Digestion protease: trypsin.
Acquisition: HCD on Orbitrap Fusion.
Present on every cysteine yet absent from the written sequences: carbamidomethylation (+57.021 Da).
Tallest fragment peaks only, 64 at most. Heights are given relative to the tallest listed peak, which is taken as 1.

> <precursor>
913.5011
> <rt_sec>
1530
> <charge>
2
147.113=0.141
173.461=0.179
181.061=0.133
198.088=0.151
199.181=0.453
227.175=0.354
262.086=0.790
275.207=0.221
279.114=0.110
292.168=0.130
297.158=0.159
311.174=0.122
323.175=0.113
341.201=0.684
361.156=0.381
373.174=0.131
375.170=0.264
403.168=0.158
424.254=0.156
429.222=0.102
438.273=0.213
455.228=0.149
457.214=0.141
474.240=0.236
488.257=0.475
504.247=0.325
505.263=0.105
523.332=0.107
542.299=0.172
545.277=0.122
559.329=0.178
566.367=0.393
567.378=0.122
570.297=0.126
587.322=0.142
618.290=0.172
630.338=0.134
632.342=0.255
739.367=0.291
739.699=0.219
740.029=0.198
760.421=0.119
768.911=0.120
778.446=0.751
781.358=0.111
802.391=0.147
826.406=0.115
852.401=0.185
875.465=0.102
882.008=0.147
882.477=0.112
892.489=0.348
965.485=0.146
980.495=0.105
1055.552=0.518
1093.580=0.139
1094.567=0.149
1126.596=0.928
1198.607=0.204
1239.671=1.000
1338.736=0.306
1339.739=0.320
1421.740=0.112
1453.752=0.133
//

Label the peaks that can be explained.
147.113 = y1+; 199.181 = a2+; 227.175 = b2+; 262.086 = internal-NM(ox); 275.207 = y2+; 292.168 = internal-KY; 361.156 = internal-NM(ox)V; 375.170 = internal-LNM(ox); 424.254 = b4-CH4SO+; 438.273 = y3+; 455.228 = internal-NPDK; 474.240 = internal-LNM(ox)V; 488.257 = b4+; 504.247 = internal-PDKY; 559.329 = a5+; 566.367 = y4+; 570.297 = b5-NH3+; 587.322 = b5+; 632.342 = internal-PDKYK; 778.446 = y6+; 875.465 = y7-NH3+; 892.489 = y7+; 1055.552 = y8+; 1126.596 = y9+; 1239.671 = y10+; 1338.736 = y11+; 1339.739 = y11+ iso1

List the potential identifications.
LLNM(ox)VLAYNPDKYKK
Estimated probability: 99%
Also possible: none